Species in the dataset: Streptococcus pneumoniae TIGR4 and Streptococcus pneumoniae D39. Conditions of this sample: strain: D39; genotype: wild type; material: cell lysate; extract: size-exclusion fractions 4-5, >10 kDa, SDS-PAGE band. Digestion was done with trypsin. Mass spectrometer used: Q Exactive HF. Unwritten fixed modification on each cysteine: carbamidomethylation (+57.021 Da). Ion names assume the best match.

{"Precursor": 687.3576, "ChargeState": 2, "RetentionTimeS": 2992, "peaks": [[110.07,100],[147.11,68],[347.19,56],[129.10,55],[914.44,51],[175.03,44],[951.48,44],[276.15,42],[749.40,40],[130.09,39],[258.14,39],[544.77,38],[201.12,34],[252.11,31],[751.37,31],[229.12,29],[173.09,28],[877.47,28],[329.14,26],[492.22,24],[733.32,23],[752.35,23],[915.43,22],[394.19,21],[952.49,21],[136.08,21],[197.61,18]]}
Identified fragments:
147.11 → y_1
276.15 → y_2
347.19 → y_3
951.48 → y_8
544.77 → y_9++
173.09 → b_2
751.37 → b_7
914.44 → b_8
129.10 → y_1-H2O
130.09 → y_1-NH3
258.14 → y_2-H2O
252.11 → HN internal
329.14 → NVD internal
110.07 → imm H
136.08 → imm Y
Proposed peptide: ATLHNVDYIAEK
Certainty: 0.99
Runners-up: none
Molecular formula: C61H96N16O20
Precursor mass error: +1.4 ppm
Intensity explained: 67%
Backbone bonds with an ion: 8 of 11
Organism: Streptococcus pneumoniae
Residues whose order the peaks leave open: A1-T2, N5-D7